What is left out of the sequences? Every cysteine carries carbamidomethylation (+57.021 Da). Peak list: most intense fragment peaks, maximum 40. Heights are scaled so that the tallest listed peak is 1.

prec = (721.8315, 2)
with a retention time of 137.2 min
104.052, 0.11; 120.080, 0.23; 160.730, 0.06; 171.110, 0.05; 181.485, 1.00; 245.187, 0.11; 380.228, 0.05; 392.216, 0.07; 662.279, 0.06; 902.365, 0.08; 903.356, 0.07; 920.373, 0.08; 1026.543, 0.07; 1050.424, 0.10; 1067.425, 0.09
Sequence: ETNSMVEEFMLL, medium
Observed mass: 1441.648 Da
Fragment matches:
m/z 245.187: y2+
m/z 662.279: b6+
m/z 920.373: b8+
m/z 1067.425: b9+
m/z 902.365: b8-H2O+
m/z 903.356: b8-NH3+
m/z 1050.424: b9-NH3+
m/z 104.052: M immonium
m/z 120.080: F immonium

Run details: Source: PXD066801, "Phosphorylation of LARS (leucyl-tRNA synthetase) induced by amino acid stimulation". The material is from Homo sapiens. Recorded for this sample: strain: HEK293T; material: cells; genotype: overexpression of FLAG-tagged LARS; extract: anti-FLAG affinity purification, in-gel digest of LARS band. Protease: trypsin. For these measurements the instrument was Orbitrap Eclipse.